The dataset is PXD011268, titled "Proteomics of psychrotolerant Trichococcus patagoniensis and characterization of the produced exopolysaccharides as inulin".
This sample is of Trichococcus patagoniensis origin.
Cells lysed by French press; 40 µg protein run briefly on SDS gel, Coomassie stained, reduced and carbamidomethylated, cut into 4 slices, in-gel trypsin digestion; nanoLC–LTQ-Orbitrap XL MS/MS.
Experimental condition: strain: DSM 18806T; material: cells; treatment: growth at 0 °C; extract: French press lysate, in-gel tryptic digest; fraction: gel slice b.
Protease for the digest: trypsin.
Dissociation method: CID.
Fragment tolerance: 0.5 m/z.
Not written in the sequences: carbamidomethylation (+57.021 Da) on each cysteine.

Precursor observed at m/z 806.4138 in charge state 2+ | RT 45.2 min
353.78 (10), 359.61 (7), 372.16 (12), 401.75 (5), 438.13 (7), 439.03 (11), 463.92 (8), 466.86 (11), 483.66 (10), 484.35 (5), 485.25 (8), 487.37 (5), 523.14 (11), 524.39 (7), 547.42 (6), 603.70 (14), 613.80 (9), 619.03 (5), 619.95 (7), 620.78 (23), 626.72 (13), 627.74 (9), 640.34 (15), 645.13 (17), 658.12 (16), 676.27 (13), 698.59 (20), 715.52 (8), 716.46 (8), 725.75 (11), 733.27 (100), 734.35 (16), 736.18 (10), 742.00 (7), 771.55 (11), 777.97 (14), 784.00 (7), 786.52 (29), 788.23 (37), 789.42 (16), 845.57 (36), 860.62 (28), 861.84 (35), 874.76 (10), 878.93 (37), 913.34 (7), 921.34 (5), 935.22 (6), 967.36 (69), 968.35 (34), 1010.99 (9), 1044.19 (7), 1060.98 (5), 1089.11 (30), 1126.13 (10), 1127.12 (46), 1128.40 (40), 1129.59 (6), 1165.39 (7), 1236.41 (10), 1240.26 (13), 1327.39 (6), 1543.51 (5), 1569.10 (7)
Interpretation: ELELCYAPLFGTAK (prob. 99%)
Modifications: only the fixed ones
Mass error: +7.2 ppm
Share of listed intensity explained: 46%
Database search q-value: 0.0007
Source protein: NADPH-dependent 2,4-dienoyl-CoA reductase/sulfur reductase-like enzyme (C8U37_10848, A0A2T5IKY5)
Organism: Trichococcus patagoniensis
Neutral mass: 1610.813 Da
Stretches of unproven order: E1-E3, Y6-A7, P8-L9, G11-K14
Peak identities: 353.78 is b3-18, 372.16 is b3, 466.86 is b4-18, 484.35 is y9^2+, 485.25 is b4, 523.14 is y5, 619.03 is y6-17, 620.78 is y11^2+, 645.13 is b5, 676.27 is y12-18^2+, 733.27 is y7, 734.35 is y7 isotope, 878.93 is b7, 967.36 is y9, 968.35 is y9 isotope, 1089.11 is b9, 1127.12 is y10, 1236.41 is b10, 1240.26 is y11